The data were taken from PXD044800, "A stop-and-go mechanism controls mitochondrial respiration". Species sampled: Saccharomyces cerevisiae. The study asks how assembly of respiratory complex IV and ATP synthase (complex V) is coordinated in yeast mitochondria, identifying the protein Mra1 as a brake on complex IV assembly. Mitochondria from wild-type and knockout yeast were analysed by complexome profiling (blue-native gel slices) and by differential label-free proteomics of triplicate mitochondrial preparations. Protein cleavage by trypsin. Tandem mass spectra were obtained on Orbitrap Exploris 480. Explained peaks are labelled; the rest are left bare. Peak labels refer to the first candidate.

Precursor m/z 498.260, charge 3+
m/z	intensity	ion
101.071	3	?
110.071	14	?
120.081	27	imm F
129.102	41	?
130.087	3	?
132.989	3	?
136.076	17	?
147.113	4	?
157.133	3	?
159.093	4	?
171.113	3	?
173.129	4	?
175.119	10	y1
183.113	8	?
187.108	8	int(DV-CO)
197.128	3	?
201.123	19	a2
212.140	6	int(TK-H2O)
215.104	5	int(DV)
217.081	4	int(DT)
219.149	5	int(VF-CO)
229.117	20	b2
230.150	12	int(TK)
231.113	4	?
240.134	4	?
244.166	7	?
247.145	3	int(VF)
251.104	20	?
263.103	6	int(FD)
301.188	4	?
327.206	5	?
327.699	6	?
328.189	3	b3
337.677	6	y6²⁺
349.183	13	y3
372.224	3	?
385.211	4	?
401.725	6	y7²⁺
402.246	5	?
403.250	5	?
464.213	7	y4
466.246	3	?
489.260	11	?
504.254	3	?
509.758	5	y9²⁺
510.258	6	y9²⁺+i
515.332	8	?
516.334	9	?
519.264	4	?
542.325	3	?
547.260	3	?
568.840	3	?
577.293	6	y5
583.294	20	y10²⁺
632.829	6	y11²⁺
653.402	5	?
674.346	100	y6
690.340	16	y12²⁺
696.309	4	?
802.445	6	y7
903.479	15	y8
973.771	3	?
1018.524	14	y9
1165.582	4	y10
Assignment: IDVFDTKPLDSSR
Estimated probability: 0.99
Chemical formula: C65H105N17O23
Bonds covered: 11 of 12
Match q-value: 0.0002
Source protein: Cytochrome c oxidase subunit 4, mitochondrial (COX4, P04037)
Residues: 78-90
Measured neutral mass: 1491.758 Da
Peptide ends: one end was not made by the enzyme